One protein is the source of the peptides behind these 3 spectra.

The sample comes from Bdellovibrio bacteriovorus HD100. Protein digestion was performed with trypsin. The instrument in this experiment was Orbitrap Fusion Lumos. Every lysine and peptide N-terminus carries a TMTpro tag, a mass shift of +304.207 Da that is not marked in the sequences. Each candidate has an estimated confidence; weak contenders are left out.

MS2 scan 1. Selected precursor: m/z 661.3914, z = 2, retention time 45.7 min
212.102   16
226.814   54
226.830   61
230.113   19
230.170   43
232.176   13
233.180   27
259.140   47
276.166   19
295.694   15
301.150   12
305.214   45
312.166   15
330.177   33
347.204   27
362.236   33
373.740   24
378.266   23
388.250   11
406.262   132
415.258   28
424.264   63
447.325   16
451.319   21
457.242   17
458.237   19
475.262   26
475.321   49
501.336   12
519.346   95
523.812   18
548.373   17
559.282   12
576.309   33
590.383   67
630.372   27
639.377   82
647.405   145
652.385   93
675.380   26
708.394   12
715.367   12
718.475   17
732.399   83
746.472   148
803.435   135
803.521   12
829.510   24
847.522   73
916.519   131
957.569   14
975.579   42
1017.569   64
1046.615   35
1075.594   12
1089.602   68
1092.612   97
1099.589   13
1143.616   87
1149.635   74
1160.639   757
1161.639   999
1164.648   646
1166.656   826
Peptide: TIAGVTQATR (confidence 0.99)
Identified fragments:
m/z 276.166: y2
m/z 347.204: y3
m/z 475.262: y4
m/z 576.309: y5
m/z 675.380: y6
m/z 732.399: y7
m/z 803.435: y8
m/z 916.519: y9
m/z 406.262: b1
m/z 519.346: b2
m/z 590.383: b3
m/z 647.405: b4
m/z 746.472: b5
m/z 847.522: b6
m/z 975.579: b7
m/z 1046.615: b8
m/z 259.140: y2-NH3
m/z 330.177: y3-NH3
m/z 458.237: y4-NH3
m/z 559.282: y5-NH3
m/z 715.367: y7-NH3
m/z 501.336: b2-H2O
m/z 829.510: b6-H2O
m/z 957.569: b7-H2O
m/z 378.266: a1
m/z 718.475: a5
m/z 652.385: precursor-H2O(2+)
m/z 301.150: int TQA
m/z 305.214: tag ion

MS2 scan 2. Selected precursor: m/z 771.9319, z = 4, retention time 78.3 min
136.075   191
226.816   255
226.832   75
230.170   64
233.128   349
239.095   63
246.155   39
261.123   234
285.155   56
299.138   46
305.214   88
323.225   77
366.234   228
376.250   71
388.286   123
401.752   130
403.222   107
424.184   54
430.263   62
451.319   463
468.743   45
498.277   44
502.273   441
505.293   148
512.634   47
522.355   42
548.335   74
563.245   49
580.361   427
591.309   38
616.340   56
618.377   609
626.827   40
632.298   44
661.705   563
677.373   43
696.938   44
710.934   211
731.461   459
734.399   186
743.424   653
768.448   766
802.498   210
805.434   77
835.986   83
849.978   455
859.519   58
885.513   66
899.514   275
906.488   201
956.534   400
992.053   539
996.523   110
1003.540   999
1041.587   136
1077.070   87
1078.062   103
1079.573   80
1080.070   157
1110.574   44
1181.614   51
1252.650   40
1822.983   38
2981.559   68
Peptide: AELLAGEKDYVNAVPYYEK (confidence 0.99)
Identified fragments:
m/z 451.319: y1
m/z 580.361: y2
m/z 743.424: y3
m/z 906.488: y4
m/z 1003.540: y5
m/z 502.273: y5(2+)
m/z 376.250: b1
m/z 505.293: b2
m/z 618.377: b3
m/z 731.461: b4
m/z 802.498: b5
m/z 859.519: b6
m/z 710.934: b8(2+)
m/z 768.448: b9(2+)
m/z 849.978: b10(2+)
m/z 899.514: b11(2+)
m/z 956.534: b12(2+)
m/z 992.053: b13(2+)
m/z 1041.587: b14(2+)
m/z 233.128: int PY-CO
m/z 261.123: int PY
m/z 285.155: int VNA
m/z 424.184: int PYY
m/z 548.335: int KD
m/z 677.373: int EKD
m/z 734.399: int GEKD
m/z 136.075: imm Y
m/z 305.214: tag ion

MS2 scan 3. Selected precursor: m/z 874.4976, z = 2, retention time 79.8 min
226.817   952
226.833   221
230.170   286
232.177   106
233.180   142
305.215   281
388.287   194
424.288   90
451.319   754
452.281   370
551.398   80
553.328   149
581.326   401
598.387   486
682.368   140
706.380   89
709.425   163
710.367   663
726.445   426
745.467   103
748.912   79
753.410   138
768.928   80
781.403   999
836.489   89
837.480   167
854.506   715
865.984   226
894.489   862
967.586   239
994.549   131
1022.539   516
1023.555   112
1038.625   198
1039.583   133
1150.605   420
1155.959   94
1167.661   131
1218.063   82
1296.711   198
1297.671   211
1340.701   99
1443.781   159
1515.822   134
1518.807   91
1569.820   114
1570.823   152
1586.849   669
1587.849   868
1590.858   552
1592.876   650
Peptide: FEEAIQQFK (confidence 0.99)
Identified fragments:
m/z 451.319: y1
m/z 598.387: y2
m/z 726.445: y3
m/z 854.506: y4
m/z 967.586: y5
m/z 1038.625: y6
m/z 1167.661: y7
m/z 1296.711: y8
m/z 452.281: b1
m/z 581.326: b2
m/z 710.367: b3
m/z 781.403: b4
m/z 894.489: b5
m/z 1022.539: b6
m/z 1150.605: b7
m/z 1297.671: b8
m/z 709.425: y3-NH3
m/z 836.489: y4-H2O
m/z 837.480: y4-NH3
m/z 424.288: a1
m/z 553.328: a2
m/z 682.368: a3
m/z 753.410: a4
m/z 994.549: a6
m/z 865.984: precursor-NH3(2+)
m/z 305.215: tag ion

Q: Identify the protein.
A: Uncharacterized protein (Bd0075, Q6MRK3).

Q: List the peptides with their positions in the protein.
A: TIAGVTQATR (292-301), AELLAGEKDYVNAVPYYEK (352-370), FEEAIQQFK (813-821).

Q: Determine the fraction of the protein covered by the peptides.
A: Sequence coverage: 38/981 residues, 4%.